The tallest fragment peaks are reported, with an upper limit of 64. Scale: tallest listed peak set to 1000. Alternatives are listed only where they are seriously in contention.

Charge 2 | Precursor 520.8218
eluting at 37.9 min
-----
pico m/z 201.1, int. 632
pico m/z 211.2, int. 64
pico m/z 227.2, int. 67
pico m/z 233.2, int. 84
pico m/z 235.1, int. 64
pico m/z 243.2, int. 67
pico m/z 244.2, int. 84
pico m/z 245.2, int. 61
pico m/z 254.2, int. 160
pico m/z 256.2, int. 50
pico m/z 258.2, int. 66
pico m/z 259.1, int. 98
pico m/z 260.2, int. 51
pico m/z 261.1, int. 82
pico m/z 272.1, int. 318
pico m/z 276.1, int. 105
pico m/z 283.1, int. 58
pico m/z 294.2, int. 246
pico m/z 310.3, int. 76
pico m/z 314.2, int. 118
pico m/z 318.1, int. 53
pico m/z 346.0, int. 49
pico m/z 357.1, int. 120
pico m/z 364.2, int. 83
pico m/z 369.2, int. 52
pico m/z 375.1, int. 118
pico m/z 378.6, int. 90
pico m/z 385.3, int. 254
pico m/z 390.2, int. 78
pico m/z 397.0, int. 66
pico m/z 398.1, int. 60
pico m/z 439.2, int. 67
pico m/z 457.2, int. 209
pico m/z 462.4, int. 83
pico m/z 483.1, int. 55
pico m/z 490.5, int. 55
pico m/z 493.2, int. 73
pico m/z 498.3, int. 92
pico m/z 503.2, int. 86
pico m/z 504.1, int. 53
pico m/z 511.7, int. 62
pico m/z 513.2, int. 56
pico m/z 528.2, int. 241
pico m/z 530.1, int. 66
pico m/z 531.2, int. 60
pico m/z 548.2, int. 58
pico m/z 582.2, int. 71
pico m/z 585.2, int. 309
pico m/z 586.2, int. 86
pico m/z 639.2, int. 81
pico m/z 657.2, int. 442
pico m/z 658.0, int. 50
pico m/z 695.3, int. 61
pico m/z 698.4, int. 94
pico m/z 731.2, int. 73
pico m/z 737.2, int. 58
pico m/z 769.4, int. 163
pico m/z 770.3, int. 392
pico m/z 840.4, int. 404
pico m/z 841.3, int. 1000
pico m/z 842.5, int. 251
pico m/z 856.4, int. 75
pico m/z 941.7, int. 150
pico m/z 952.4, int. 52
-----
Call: VTAALPIVEK 99%
Modifications: none; Precursor error: +1.2 ppm; Matched intensity: 35%; Bonds covered: 6 of 9; Source protein: Uncharacterized HTH-type transcriptional regulator YdcH (ydcH, P96625); Organism: Bacillus subtilis; Precursor neutral mass: 1039.629 Da
Assignments:
- 201.1: b2
- 244.2: a3
- 254.2: b3-H2O
- 258.2: y2-H2O
- 259.1: y2-NH3
- 272.1: b3
- 276.1: y2
- 357.1: y3-H2O
- 375.1: y3
- 385.3: y7++
- 511.7: parent-H2O++
- 585.2: y5
- 586.2: y5 iso1
- 698.4: y6
- 769.4: y7
- 840.4: y8

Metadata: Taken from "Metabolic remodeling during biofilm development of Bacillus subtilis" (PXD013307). Sampled organism(s): Bacillus subtilis subsp. subtilis NCIB 3610 = ATCC 6051 = DSM 10. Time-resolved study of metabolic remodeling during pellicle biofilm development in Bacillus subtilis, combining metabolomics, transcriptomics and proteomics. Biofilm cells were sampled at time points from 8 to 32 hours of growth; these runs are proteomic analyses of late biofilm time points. Experimental condition: strain: NCIB 3610; material: pellicle biofilm cells; time: 32 h. Enzymatic digestion was performed using trypsin. The experiment used HCD for fragmentation. Fragment masses are of low resolution, good to about 0.5 m/z.